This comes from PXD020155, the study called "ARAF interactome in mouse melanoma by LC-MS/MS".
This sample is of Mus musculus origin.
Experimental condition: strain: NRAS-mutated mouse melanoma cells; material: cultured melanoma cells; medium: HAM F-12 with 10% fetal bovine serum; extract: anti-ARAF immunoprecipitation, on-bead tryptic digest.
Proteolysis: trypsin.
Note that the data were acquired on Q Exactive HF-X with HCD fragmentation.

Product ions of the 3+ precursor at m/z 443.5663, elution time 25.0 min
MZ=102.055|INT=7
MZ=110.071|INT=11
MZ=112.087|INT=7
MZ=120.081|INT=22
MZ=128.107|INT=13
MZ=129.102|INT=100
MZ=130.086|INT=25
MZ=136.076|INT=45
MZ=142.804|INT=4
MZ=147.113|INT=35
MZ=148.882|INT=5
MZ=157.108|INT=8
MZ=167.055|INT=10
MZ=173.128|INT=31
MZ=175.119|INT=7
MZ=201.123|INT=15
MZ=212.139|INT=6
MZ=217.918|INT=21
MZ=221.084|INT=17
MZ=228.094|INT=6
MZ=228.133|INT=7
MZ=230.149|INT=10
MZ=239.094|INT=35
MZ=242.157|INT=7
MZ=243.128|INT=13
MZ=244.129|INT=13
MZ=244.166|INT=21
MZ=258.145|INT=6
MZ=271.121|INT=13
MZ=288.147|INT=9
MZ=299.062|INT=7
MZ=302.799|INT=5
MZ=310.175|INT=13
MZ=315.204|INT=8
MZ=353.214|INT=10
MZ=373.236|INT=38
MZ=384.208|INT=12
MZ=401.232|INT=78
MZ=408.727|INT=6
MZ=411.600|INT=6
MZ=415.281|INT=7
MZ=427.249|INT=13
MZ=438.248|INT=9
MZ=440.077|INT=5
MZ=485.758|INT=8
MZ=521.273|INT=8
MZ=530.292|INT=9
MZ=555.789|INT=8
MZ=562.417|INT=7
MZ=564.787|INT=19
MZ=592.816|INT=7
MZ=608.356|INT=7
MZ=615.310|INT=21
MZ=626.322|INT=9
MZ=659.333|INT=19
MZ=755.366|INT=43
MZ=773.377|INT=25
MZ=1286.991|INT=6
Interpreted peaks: 147.113 (y1 +K), 310.175 (y2 +Y), 755.366 (y6), 521.273 (y9^2 +GTK), 564.787 (y10^2 +S), 615.310 (y11^2 +T), 201.123 (b2 +VT), 129.102 (y1-18), 130.086 (y1-17), 555.789 (y10-18^2), 384.208 (b8-18^2), 173.128 (a2), 120.081 (imm F), 136.076 (imm Y)
Matches:
* VTSGTKPNSFYK: confident
Modified residues: none | Molecular formula: C60H93N15O19 | Monoisotopic mass: 1327.6772 Da | Mass error: -0.1 ppm | Intensity explained: 42% | Bonds covered: 6 of 11 | From protein: Serine/threonine-protein kinase WNK4 (Wnk4, Q80UE6) | Position in protein: 385-396 | Protein's organism: Mus musculus | Measured neutral mass: 1327.677 Da | Order not fixed by the main ion series: G4-K6, P7-F10